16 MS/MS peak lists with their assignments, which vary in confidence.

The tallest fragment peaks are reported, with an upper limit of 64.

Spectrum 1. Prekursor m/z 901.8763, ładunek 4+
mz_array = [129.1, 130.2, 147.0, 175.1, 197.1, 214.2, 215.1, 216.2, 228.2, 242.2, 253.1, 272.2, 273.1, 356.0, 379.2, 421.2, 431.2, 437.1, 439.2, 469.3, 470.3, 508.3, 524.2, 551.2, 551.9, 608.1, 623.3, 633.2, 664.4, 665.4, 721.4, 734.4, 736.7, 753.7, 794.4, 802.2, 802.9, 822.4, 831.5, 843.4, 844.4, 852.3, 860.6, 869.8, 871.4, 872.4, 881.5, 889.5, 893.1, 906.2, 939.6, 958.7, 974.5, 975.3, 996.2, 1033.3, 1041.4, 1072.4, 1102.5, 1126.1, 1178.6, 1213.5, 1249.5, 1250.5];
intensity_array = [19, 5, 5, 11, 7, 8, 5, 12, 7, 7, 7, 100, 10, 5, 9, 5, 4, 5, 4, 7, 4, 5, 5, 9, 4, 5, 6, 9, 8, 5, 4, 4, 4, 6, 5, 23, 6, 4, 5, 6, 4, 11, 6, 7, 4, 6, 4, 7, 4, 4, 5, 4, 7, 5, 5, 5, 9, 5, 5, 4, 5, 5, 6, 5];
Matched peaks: 175.1 y1, 228.2 b2, 272.2 y2, 469.3 b4, 524.2 y4, 551.2 b10²⁺, 623.3 y5, 633.2 y15-H2O³⁺ or y15-NH3³⁺, 794.4 y13-H3PO4²⁺, 881.5 y7, 889.5 b8, 1041.4 y16²⁺
Sequences that fit:
1) KVQIPVSHPDPEPVS(ph)DNEDDS(ph)YDEEVHDPR | 70%
2) KVQIPVSHPDPEPVS(ph)DNEDDSY(ph)DEEVHDPR | 25%
Localization is not certain.

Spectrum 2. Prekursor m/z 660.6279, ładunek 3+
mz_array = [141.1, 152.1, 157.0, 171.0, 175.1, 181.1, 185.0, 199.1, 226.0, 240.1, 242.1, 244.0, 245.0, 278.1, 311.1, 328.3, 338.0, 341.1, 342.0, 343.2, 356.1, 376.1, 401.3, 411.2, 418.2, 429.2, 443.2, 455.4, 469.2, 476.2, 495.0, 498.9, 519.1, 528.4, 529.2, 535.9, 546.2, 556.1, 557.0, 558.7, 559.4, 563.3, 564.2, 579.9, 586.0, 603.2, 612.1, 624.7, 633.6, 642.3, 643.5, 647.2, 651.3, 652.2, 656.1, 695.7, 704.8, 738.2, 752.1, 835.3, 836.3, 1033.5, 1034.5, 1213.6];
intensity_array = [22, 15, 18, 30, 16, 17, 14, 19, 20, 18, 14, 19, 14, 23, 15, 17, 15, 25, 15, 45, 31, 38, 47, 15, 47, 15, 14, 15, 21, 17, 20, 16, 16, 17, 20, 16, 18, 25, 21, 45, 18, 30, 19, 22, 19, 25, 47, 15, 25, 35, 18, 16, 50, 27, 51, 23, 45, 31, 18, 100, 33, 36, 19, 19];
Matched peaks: 157.0 y1-H2O, 175.1 y1, 244.0 y2-H2O, 356.1 b5-H2O, 418.2 y8²⁺, 546.2 y5-H2O, 558.7 y11-H3PO4²⁺, 651.3 y6, 652.2 y6+i, 704.8 y13²⁺, 738.2 y7, 835.3 y8, 836.3 y8+i, 1033.5 y10, 1034.5 y10+i, 1213.6 y12-H3PO4
Sequences that fit:
1) GGASTPTPPT(ph)PTPSSNSTSR | 85%
2) GGASTPTPPTPT(ph)PSSNSTSR | 10%
Localization is not certain.

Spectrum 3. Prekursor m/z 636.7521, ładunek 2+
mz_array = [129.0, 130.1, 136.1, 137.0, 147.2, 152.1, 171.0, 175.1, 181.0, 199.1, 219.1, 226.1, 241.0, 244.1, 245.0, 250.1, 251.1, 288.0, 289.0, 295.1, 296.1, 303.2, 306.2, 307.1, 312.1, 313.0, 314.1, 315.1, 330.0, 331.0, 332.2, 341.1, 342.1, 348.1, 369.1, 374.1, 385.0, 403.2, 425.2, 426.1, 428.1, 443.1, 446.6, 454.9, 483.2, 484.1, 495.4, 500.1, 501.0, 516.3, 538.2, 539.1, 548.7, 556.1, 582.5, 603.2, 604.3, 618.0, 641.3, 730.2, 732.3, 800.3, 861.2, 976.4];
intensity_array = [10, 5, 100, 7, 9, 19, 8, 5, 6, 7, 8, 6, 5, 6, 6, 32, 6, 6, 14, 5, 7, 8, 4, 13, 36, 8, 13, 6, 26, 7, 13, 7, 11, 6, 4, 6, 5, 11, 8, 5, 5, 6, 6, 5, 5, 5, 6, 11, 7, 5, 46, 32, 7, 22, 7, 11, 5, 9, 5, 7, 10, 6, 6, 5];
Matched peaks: none made
Sequences that fit: unidentified

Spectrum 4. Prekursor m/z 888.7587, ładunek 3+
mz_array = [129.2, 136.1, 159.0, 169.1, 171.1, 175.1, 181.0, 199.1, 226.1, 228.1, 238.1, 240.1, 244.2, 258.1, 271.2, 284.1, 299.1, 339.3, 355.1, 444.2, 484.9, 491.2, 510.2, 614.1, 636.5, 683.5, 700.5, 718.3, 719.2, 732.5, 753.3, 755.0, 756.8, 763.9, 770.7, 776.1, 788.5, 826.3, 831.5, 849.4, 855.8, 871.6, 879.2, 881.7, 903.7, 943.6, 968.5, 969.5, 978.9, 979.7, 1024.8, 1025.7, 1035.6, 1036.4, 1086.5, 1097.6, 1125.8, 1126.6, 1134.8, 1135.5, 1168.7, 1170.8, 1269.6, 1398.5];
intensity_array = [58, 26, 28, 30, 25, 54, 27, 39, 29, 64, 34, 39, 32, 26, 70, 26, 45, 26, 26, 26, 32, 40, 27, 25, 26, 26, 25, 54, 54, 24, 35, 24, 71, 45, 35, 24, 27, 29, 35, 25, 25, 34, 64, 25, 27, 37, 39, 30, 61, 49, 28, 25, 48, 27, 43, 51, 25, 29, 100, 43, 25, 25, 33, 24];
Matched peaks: 159.0 b2, 175.1 y1, 228.1 b3-H3PO4, 299.1 b4-H3PO4, 484.9 y9²⁺, 491.2 y5, 718.3 y7, 755.0 y14-H2O²⁺, 756.8 y21³⁺, 763.9 y14²⁺, 831.5 y8, 879.2 y16²⁺, 943.6 y17²⁺, 968.5 y9, 969.5 y9+i, 978.9 y18²⁺, 1035.6 y19²⁺, 1086.5 y20²⁺, 1097.6 y10, 1125.8 y21-H2O²⁺, 1134.8 y21²⁺, 1168.7 y11, 1269.6 y12
Sequences that fit:
1) SAS(ph)APTLAETEKETAEHLNLAGTSR | 90%
2) S(ph)ASAPTLAETEKETAEHLNLAGTSR | 10%
Localization is not certain.

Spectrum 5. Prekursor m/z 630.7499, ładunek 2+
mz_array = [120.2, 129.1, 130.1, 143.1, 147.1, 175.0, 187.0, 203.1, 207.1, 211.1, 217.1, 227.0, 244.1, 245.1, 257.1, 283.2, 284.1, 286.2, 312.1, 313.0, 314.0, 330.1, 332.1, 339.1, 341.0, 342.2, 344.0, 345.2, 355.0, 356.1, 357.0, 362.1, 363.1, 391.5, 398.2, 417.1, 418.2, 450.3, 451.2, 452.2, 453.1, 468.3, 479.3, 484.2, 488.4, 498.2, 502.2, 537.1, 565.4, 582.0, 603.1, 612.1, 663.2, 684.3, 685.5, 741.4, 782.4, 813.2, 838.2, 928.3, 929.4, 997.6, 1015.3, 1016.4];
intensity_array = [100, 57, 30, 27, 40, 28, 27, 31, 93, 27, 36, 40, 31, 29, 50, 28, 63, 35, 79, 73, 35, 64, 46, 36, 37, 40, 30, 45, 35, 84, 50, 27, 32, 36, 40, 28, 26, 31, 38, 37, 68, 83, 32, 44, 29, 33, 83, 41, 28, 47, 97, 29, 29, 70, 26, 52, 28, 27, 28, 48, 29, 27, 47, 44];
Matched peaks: 129.1 y1-H2O, 147.1 y1, 207.1 a2, 217.1 b2-H2O, 284.1 y2, 332.1 b3-H2O, 468.3 y4, 479.3 b4, 582.0 parent-H3PO4²⁺, 684.3 y6-H3PO4, 685.5 y6-H3PO4+i, 782.4 y6, 928.3 y8-H3PO4, 929.4 y8-H3PO4+i, 1015.3 y9-H3PO4
Sequences that fit:
1) FSDEFS(ph)PSHK | 95%
2) FSDEFSPS(ph)HK | 5%
Localization is not certain.

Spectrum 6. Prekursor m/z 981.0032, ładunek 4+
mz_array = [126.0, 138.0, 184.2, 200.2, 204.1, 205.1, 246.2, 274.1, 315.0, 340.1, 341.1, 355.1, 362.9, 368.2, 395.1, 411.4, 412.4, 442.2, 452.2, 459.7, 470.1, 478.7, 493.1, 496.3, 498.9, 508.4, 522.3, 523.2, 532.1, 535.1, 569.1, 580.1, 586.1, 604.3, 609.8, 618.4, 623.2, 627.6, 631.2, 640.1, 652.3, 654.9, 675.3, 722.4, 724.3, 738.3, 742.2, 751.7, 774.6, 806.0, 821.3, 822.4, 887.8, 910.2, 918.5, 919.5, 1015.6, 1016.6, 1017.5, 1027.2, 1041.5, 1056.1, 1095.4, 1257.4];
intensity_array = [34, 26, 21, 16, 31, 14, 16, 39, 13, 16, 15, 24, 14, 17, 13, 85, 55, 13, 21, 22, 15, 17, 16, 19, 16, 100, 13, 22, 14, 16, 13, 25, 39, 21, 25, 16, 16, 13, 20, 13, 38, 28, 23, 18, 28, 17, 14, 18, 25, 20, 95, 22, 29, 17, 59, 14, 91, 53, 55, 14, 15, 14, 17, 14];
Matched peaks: none made
Sequences that fit: unassigned

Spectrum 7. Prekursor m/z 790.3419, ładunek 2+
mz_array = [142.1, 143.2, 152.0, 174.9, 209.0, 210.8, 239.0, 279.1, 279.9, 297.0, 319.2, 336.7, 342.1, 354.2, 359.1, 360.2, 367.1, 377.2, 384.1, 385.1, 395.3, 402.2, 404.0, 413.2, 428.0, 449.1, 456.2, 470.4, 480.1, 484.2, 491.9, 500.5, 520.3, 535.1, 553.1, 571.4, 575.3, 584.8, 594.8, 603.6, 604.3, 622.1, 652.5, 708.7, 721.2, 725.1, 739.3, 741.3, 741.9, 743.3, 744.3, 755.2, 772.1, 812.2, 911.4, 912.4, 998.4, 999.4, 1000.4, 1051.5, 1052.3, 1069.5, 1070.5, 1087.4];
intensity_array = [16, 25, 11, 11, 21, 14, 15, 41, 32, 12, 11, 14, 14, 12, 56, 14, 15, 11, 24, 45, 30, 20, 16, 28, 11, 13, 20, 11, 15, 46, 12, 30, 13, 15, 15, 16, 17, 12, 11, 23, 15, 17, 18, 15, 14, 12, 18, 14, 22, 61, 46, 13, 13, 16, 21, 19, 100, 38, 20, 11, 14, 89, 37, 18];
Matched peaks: 174.9 b2 or y1, 342.1 y3-NH3, 359.1 y3, 360.2 y3+i, 385.1 a4, 395.3 b4-H2O, 413.2 b4, 484.2 b5, 553.1 b6-H2O, 571.4 b6, 575.3 y5, 739.3 b8-H3PO4, 741.3 parent-H3PO4²⁺, 743.3 y7, 911.4 y9-H3PO4, 998.4 y10-H3PO4, 999.4 y10-H3PO4+i, 1069.5 y11-H3PO4, 1070.5 y11-H3PO4+i
Sequences that fit:
1) SSTHASVS(ph)PASEPSR | 98%

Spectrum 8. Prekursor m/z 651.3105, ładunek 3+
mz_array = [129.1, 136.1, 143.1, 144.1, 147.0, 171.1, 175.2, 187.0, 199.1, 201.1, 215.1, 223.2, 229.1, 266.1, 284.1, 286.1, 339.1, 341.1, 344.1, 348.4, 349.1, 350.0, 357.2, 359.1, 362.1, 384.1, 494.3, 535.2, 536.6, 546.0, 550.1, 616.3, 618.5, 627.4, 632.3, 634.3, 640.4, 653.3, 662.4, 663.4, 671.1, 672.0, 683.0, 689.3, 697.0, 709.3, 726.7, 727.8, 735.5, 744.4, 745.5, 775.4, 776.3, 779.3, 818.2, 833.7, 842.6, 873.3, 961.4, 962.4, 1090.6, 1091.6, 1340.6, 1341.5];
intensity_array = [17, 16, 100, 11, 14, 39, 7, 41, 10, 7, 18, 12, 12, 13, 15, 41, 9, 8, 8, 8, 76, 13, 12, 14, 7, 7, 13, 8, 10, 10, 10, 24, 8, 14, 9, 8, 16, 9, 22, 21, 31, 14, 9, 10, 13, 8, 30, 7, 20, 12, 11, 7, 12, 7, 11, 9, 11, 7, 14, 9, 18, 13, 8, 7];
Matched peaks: 129.1 y1-H2O, 136.1 imm(Y), 143.1 a2, 147.0 y1, 171.1 b2, 199.1 y3²⁺, 266.1 y2-H2O, 284.1 y2, 286.1 b3, 357.2 a4, 494.3 y4, 546.0 y9-H3PO4²⁺, 627.4 y10-H3PO4²⁺, 632.3 y5-H2O or y15³⁺, 671.1 y11-H3PO4²⁺, 735.5 y12-H3PO4²⁺, 775.4 y12-H2O²⁺, 779.3 y6, 833.7 y13²⁺, 842.6 y14-H3PO4²⁺, 1090.6 y9-H3PO4, 1091.6 y9-H3PO4+i, 1340.6 y11-H3PO4, 1341.5 y11-H3PO4+i
Sequences that fit:
1) GLDVESYES(ph)LERPLHK | 95%

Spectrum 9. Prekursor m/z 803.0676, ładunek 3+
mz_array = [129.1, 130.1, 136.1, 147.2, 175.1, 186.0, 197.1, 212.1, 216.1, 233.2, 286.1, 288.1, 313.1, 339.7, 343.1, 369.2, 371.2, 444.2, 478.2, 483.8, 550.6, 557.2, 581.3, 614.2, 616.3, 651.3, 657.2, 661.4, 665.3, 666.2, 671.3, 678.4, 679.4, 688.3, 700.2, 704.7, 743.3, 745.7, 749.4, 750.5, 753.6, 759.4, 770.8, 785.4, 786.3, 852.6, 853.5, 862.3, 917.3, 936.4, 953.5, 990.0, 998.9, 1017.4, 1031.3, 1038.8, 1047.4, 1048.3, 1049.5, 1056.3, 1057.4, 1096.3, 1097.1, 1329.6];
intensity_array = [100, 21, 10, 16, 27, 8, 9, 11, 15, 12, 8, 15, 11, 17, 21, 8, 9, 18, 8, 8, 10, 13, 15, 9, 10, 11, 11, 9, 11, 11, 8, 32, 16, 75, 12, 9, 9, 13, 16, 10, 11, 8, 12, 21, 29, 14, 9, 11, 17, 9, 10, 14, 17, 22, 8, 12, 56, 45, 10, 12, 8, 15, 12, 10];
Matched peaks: none made
Sequences that fit: unidentified

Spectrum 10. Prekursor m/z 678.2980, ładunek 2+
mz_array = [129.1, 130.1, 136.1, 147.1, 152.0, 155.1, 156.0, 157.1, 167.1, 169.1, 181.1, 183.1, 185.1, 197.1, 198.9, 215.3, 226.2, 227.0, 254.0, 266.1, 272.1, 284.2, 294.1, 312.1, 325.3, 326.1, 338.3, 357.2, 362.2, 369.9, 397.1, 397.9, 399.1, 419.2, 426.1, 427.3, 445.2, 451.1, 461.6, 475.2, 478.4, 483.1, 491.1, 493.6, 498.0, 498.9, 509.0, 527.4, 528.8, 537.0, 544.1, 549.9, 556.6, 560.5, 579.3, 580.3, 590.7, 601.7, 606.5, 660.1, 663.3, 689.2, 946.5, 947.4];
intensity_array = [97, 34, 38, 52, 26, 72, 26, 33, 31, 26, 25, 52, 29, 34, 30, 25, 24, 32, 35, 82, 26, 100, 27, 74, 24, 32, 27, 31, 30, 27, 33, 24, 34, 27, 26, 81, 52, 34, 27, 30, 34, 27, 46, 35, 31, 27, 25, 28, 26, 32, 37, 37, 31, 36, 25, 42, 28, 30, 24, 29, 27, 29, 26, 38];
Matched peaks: 129.1 y1-H2O, 136.1 imm(Y), 147.1 y1, 183.1 b2-H3PO4, 266.1 y2-H2O, 284.2 y2, 312.1 b3-H3PO4, 397.1 y3, 427.3 b4-H3PO4, 556.6 b10-H3PO4²⁺, 560.5 y4, 689.2 y5, 946.5 y8
Sequences that fit:
1) S(ph)LEDAAEYIHK | 99%

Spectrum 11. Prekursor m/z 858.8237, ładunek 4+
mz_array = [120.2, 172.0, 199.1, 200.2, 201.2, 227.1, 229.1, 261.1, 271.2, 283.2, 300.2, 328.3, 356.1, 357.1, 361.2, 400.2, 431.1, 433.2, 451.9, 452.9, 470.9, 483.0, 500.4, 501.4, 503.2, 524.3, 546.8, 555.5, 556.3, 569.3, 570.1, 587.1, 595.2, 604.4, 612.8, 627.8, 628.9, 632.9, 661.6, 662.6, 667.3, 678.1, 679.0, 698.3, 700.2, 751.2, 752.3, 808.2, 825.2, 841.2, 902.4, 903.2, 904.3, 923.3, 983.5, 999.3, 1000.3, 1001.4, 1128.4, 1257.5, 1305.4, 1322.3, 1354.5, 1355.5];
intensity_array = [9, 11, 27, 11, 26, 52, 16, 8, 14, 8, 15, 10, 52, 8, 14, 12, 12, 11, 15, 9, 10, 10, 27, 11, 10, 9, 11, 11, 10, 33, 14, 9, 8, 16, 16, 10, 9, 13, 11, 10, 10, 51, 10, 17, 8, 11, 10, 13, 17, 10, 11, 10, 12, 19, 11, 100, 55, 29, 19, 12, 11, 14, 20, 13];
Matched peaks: 172.0 b2, 271.2 b3, 361.2 y2, 400.2 b4, 451.9 y7²⁺, 500.4 y8²⁺, 569.3 y4, 570.1 y4+i, 678.1 y11²⁺, 698.3 y5, 902.4 y7, 999.3 y8, 1000.3 y8+i, 1128.4 y9, 1257.5 y10, 1354.5 y11, 1355.5 y11+i
Sequences that fit:
1) GNVET(ph)S(ph)S(ph)EDEDDLADLFPEEPGFEHAWR isolated at M+1 | 99%

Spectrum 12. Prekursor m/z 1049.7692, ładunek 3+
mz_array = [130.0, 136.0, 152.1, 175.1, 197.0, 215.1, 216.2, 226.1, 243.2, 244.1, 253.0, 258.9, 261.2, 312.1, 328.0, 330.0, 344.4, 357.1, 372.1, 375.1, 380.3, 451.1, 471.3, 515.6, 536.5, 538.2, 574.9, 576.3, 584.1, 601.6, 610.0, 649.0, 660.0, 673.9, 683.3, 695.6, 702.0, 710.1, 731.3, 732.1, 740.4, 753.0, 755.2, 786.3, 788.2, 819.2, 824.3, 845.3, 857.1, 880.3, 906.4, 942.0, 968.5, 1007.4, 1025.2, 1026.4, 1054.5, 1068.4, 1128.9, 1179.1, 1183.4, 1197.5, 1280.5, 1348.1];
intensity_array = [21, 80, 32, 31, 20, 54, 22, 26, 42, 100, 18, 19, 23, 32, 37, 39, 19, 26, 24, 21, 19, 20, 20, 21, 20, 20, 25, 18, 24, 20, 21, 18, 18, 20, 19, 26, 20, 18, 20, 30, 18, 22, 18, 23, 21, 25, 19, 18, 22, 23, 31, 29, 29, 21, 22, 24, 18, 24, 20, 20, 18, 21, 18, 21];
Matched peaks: 130.0 y1-NH3, 136.0 imm(Y), 215.1 a2, 243.2 b2, 244.1 y2, 372.1 b3, 375.1 y3, 584.1 b5-H2O, 683.3 b6-H2O, 731.3 y6, 968.5 y16-H3PO4²⁺, 1026.4 b9-NH3, 1068.4 y9, 1183.4 b11-H3PO4, 1197.5 y10, 1280.5 b22-H3PO4²⁺
Sequences that fit:
1) LEETEVRSVAS(ph)NQS(ph)EMEYSSLQDMPK | 25%
2) LEETEVRS(ph)VASNQS(ph)EMEYSSLQDMPK | 15%
3) LEET(ph)EVRSVASNQS(ph)EMEYSSLQDMPK | 15%
4) LEET(ph)EVRSVAS(ph)NQSEMEYSSLQDMPK | 10%
Localization is not certain.

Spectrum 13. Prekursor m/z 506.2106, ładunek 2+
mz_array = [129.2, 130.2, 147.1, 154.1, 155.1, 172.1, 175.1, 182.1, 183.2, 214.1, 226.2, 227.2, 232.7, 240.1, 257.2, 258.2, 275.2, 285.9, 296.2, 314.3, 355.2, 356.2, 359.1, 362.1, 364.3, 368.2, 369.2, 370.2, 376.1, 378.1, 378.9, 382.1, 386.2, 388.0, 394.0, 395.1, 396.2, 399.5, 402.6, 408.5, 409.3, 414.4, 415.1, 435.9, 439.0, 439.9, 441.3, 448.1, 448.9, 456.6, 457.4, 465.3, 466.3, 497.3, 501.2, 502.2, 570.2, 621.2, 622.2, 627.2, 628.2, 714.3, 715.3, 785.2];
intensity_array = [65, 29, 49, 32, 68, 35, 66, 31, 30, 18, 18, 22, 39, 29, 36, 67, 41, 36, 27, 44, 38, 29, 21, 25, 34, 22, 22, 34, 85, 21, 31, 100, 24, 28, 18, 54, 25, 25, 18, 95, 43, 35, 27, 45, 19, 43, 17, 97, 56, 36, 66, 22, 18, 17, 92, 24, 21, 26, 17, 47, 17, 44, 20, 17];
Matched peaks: 147.1 y1, 172.1 a2, 182.1 b2-H2O, 257.2 y2-H2O, 275.2 y2, 386.2 y3-H2O, 457.4 parent-H3PO4²⁺, 497.3 parent-H2O²⁺, 501.2 y4, 502.2 y4+i, 570.2 y5-H3PO4, 627.2 y6-H3PO4, 628.2 y6-H3PO4+i, 714.3 y7-H3PO4, 715.3 y7-H3PO4+i, 785.2 y8-H3PO4
Sequences that fit:
1) QASGS(ph)PEQK | 95%

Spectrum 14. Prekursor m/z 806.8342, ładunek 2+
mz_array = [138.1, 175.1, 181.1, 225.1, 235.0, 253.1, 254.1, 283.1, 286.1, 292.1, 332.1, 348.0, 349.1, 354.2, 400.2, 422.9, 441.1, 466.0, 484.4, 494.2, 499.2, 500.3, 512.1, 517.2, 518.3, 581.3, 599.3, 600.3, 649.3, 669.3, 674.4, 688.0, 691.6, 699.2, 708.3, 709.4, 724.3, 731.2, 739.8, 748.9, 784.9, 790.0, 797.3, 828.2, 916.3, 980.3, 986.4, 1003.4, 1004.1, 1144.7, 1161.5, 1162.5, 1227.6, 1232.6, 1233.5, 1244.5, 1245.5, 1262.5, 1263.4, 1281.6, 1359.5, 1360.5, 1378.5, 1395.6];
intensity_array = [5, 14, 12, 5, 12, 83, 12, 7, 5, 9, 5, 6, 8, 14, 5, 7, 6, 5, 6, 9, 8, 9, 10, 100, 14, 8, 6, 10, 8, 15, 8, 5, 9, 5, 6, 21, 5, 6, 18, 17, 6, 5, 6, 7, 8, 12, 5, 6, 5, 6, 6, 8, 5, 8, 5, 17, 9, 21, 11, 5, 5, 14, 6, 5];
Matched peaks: 175.1 y1, 225.1 a2, 235.0 b2-H2O, 253.1 b2, 332.1 y3-NH3, 349.1 y3, 354.2 b3, 441.1 b4, 494.2 b5-H2O, 499.2 y5-H2O, 512.1 b5, 517.2 y5, 518.3 y5+i, 599.3 b6, 600.3 y6-H3PO4, 828.2 b8, 916.3 y9-H3PO4, 1003.4 y10-H3PO4, 1161.5 y12-H3PO4, 1262.5 y13-H3PO4, 1263.4 y13-H3PO4+i, 1360.5 y13
Sequences that fit:
1) HDTSASTQST(ph)PASSR | 85%
2) HDTSASTQS(ph)TPASSR | 15%
Localization is not certain.

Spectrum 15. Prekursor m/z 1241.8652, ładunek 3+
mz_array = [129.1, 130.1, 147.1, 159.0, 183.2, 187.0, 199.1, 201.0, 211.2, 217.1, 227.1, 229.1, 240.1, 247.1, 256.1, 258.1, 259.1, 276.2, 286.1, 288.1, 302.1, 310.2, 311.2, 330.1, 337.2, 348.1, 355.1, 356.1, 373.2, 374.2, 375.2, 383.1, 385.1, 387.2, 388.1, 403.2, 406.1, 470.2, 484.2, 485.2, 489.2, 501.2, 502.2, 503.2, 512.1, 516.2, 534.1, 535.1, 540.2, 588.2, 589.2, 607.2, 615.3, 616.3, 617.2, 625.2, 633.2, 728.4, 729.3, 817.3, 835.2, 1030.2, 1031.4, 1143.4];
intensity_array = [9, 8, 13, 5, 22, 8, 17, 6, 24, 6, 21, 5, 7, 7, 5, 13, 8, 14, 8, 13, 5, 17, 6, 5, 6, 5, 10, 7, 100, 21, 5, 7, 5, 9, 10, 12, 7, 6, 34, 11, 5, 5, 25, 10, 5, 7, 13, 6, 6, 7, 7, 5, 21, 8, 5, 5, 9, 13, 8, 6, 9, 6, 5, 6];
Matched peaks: none made
Sequences that fit: not identified

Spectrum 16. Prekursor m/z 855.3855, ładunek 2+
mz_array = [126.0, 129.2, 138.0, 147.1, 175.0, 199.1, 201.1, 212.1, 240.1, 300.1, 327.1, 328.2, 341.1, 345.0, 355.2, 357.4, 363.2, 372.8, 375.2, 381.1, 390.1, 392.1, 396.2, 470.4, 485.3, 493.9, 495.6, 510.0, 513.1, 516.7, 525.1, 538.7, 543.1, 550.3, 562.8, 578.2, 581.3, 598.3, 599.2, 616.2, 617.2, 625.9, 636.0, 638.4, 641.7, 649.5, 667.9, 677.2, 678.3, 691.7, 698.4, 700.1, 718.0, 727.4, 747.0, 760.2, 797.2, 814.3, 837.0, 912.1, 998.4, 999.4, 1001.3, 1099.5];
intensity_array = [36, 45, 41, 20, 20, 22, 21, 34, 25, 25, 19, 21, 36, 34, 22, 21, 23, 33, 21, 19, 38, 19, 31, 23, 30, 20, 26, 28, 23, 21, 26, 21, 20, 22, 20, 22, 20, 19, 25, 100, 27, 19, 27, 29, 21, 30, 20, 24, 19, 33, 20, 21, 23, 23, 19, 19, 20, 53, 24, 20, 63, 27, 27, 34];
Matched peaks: 147.1 y1, 240.1 b3-H3PO4, 327.1 b4-H3PO4, 390.1 y3, 550.3 y10²⁺, 598.3 y5-H2O, 599.2 y5-NH3, 616.2 y5, 617.2 y5+i, 814.3 y7, 998.4 y9, 999.4 y9+i, 1099.5 y10
Sequences that fit:
1) GS(ph)LSSVTPSPTPENEK | 55%
2) GSLSS(ph)VTPSPTPENEK | 25%
3) GSLS(ph)SVTPSPTPENEK | 15%
Localization is not certain.

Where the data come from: The sample was prepared from Mus musculus. The data come from Orbitrap Fusion Lumos. Fragment m/z values are accurate only to about 0.5.